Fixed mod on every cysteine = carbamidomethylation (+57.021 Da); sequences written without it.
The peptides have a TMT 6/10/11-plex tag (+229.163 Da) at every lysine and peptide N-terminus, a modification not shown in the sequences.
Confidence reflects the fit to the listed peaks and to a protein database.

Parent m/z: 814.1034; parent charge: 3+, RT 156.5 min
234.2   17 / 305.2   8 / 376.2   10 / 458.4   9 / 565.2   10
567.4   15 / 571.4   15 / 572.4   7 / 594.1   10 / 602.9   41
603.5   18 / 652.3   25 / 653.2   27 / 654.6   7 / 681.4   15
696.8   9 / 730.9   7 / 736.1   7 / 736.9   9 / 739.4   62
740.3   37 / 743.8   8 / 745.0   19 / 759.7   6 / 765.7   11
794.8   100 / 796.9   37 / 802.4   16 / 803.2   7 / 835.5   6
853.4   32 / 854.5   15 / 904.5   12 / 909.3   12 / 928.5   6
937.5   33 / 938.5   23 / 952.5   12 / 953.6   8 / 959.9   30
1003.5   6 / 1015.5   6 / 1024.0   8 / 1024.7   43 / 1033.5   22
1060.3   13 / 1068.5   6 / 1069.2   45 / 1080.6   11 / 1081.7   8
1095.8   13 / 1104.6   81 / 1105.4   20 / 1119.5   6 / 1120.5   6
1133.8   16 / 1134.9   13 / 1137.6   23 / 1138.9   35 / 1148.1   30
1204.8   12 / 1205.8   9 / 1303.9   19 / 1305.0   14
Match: LDLPAPTPVAVGQVNDTFAASQ
Conf.: firm
Chemical formula: C106[13C]4H175N26[15N]O35; Precursor mass error: +1.4 ppm; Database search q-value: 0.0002; Protein match: Uncharacterized protein (PAPYR_3381, A0ABQ8UQP6); Protein positions: 1251-1272; Protein's organism: Paratrimastix pyriformis
Fragment assignments: 794.8 (b14++); 1104.6 (b20++); 739.4 (y7 or b5); 602.9 (b10++); 1138.9 (b21-H2O++); 937.5 (b7); 853.4 (y8); 959.9 (b17++); 1148.1 (b21++); 652.3 (b11++); 938.5 (b7 13C); 1137.6 (y11); 1033.5 (b18++); 1303.9 (b11); 745.0 (b13++); 234.2 (y2); 1133.8 (b9); 571.4 (b3); 681.4 (b12++); 854.5 (y8 13C); 1305.0 (b11 13C); 1134.9 (b9 13C); 952.5 (y9); 1204.8 (b10); 909.3 (b16++); 1080.6 (y10); 376.2 (y4); 1205.8 (b10 13C); 458.4 (b2); 953.6 (y9 13C); 1024.0 (b18-H2O++); 1081.7 (y10 13C); 305.2 (y3); 572.4 (b3 13C); 736.1 (b13-H2O++); 1068.5 (b19++); 835.5 (y8-H2O); 1120.5 (y11-NH3); 1119.5 (y11-H2O)

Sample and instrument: Sample species: Paratrimastix pyriformis. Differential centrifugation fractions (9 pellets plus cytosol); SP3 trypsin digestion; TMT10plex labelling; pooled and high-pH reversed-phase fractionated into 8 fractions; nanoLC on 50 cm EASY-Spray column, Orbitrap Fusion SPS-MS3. Experimental condition: material: cells; tmt channels: differential centrifugation subcellular fractions (LOPIT). Protein digestion was performed with trypsin. Acquisition details: instrument Orbitrap Fusion, fragmentation CID. Expect fragment mass errors of up to 0.5 m/z.